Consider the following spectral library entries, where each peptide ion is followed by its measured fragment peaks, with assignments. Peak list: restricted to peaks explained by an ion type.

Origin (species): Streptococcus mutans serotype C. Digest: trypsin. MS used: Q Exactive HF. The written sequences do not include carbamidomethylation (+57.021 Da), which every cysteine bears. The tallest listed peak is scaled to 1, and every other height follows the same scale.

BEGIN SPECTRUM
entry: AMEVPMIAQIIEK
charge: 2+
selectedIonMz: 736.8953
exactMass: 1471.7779
m/z,I,Annotation
102.06,0.10,Imm-E
129.10,0.19,y1-H2O
130.09,0.05,y1-NH3
147.11,0.16,y1
175.09,0.65,a2
203.08,1.00,b2
258.14,0.04,y2-H2O
313.19,0.12,int IAQ
332.13,0.81,b3
342.18,0.14,int PMI
389.24,0.09,y3
413.22,0.12,int PMIA
426.27,0.05,int IAQI
521.80,0.11,y9^2
541.28,0.31,int PMIAQ
630.38,0.05,y5
654.36,0.39,int PMIAQI
701.42,0.18,y6
814.50,0.15,y7
945.54,0.09,y8
1042.60,0.97,y9
END SPECTRUM
Reliability: 99%

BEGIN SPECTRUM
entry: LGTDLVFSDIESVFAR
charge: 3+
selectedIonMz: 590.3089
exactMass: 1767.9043
m/z,I,Annotation
175.12,0.38,y1
191.12,0.19,int FA-CO
219.11,0.16,int FA
328.19,0.12,int DLV
376.20,0.13,y3-NH3
387.19,0.14,b4
393.23,0.47,y3
492.29,0.15,y4
579.33,0.77,y5
581.32,0.13,b6-H2O
690.36,0.37,y6-H2O
708.37,1.00,y6
821.45,0.19,y7
936.47,0.19,y8
END SPECTRUM
Reliability: 99%

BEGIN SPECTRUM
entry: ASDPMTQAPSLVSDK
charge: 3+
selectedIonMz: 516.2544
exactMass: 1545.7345
m/z,I,Annotation
129.10,1.00,y1-H2O
130.09,0.11,y1-NH3
131.08,0.10,a2
141.07,0.18,b2-H2O
147.11,0.28,y1
159.08,0.21,b2
175.09,0.05,y3^2
256.09,0.11,b3-H2O
280.17,0.18,int PSL-H2O
298.18,0.17,int PSL
312.14,0.09,int PMT-H2O
330.15,0.07,int PMT
349.17,0.32,y3
371.15,0.06,b4
373.21,0.35,y7^2
448.24,0.20,y4
502.19,0.07,b5
561.32,0.11,y5
585.23,0.07,b6-H2O
603.24,0.08,b6
648.36,0.30,y6
731.30,0.10,b7
745.40,1.00,y7
816.45,0.26,y8
END SPECTRUM
Reliability: 99%

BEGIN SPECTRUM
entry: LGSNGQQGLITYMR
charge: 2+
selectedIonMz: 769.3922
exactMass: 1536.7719
m/z,I,Annotation
171.11,0.19,b2
175.12,0.92,y1
306.16,0.21,y2
570.27,0.82,y4
683.35,0.79,y5
853.46,1.00,y7
964.49,0.17,y8-NH3
981.52,0.99,y8
END SPECTRUM
Reliability: 99%

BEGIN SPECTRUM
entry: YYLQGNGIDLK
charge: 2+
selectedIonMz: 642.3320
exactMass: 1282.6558
m/z,I,Annotation
101.07,0.12,Imm-Q
129.10,0.38,y1-H2O
130.09,0.12,y1-NH3
136.08,1.00,Imm-Y
147.11,0.16,y1
260.20,0.18,y2
299.14,0.60,a2
327.13,0.32,b2
375.22,0.07,y3
716.38,0.26,y7
827.42,0.16,y8-NH3
844.45,0.15,y8
957.53,0.23,y9
END SPECTRUM
Reliability: 90%